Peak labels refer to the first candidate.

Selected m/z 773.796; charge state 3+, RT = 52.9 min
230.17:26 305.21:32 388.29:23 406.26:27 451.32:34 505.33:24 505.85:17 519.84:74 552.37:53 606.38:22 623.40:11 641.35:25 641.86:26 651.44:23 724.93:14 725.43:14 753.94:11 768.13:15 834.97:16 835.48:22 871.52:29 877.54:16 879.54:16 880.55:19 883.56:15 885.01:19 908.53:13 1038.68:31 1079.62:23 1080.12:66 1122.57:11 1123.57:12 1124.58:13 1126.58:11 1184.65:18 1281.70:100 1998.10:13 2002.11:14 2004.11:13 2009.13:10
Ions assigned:
mz,ion
451.32,y(1) +K[+304.2071]
552.37,y(2) +T
651.44,y(3) +V
871.52,y(5) +GY
1184.65,y(8) +PSE
1281.70,y(9) +P
641.35,y(9)(2+)
406.26,b(1) +[+304.2071]-T
505.33,b(2) +V
606.38,b(3) +T
1038.68,b(4) +K[+304.2071]
519.84,b(4)(2+)
724.93,b(8)(2+)
834.97,b(10)(2+) +GY
768.13,precursor-NH3(3+)
305.21,cleaved tag
641.86,y(9)(2+) isotope
725.43,b(8)(2+) isotope
835.48,b(10)(2+) isotope
Interpretation: [+304.2071]-TVTK[+304.2071]PPSEGYVTK[+304.2071] (prob. 99%)
Molecular formula: C87[13C]21H178N18[15N]6O30
Matched intensity: 62%
Cleavages seen: 9 of 12
Source protein: Peptidase, M16 family (Bd1078, Q6MNZ4)

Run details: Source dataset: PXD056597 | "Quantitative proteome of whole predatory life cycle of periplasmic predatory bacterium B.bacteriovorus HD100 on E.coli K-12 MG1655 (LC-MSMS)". Taxon: Bdellovibrio bacteriovorus HD100. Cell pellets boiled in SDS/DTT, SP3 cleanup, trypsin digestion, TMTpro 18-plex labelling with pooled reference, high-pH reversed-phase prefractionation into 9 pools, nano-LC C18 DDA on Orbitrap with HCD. Protease used: trypsin. Recorded on Orbitrap Fusion Lumos.